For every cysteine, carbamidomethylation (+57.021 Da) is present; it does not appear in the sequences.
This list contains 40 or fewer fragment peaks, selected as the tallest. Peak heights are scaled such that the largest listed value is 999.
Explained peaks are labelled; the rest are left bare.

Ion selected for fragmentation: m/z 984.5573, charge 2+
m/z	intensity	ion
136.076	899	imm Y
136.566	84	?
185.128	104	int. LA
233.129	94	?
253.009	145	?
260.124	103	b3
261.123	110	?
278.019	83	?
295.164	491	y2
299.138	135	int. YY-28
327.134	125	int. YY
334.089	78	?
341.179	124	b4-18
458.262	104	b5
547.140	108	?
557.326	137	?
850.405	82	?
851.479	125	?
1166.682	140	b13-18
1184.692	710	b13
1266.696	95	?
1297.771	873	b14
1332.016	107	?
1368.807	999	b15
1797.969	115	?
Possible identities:
- TGTVVGSLATLLAIAAAYYL: high
Mods: none
Chemical formula: C92H150N20O27
Monoisotopic mass: 1967.0979 Da
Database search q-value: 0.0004
Protein match: Uncharacterized protein (NEMVEDRAFT_v1g244414, A7SD28)
Position in protein: 150-169
Measured neutral mass: 1967.100 Da

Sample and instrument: The analysed material came from Nematostella vectensis. Proteolysis was carried out with trypsin. Measured on Q Exactive. Multiply charged fragments may be listed at their singly charged m/z, since the data were charge-deconvoluted.